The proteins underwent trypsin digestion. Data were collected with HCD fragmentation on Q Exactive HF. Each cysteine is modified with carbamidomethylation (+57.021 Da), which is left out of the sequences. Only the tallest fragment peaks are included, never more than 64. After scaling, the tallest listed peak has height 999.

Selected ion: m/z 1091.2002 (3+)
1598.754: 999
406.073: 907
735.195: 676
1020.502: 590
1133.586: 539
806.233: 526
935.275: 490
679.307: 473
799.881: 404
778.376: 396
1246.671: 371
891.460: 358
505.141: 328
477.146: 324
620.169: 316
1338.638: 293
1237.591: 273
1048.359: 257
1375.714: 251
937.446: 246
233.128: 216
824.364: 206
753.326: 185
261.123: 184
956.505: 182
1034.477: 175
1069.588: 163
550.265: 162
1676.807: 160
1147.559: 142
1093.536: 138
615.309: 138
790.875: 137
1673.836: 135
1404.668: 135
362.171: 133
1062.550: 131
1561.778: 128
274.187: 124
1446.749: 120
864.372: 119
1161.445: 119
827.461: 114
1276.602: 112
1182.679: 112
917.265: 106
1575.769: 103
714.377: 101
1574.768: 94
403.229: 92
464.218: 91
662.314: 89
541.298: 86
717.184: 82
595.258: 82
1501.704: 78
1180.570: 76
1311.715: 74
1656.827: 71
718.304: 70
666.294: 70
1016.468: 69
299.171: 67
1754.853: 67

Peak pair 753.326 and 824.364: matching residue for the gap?
Measured gap 71.038 versus residue mass 71.037: a match to alanine (A).

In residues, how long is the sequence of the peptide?
32 amino acid residues.

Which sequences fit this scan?
YGEDGTIQGLLEQLGVPYTGSGVLASAMAMDK (confidence 99%)

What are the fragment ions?
internal-IQG = 299.17 | internal-PYT = 362.17 | y4+ = 464.22 | y5+ = 595.26 | y6+ = 666.29 | b7-H2O+ = 718.30 | y7+ = 753.33 | y16-H2O++ = 790.88 | y16++ = 799.88 | y8+ = 824.36 | b8+ = 864.37 | y9+ = 937.45 | b10-H2O+ = 1016.47 | b10+ = 1034.48 | y11+ = 1093.54 | b11+ = 1147.56 | y12+ = 1180.57 | y13+ = 1237.59 | b12+ = 1276.60 | y14+ = 1338.64 | y27++ = 1375.71 | b13+ = 1404.67 | y15+ = 1501.70 | b15+ = 1574.77 | b15+ iso1 = 1575.77 | y16+ = 1598.75 | b16+ = 1673.84 | y18+ = 1754.85

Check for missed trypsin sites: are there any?
Missed cleavages: none.

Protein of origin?
D-alanine--D-alanine ligase (ddl, Q0K6M6), residues 78 to 109.

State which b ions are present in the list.
b8, b10, b11, b12, b13, b15 and b16.

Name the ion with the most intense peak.
What appears at m/z 1598.754 is y16+, namely the last 16 residues (PYTGSGVLASAMAMDK), charge 1+.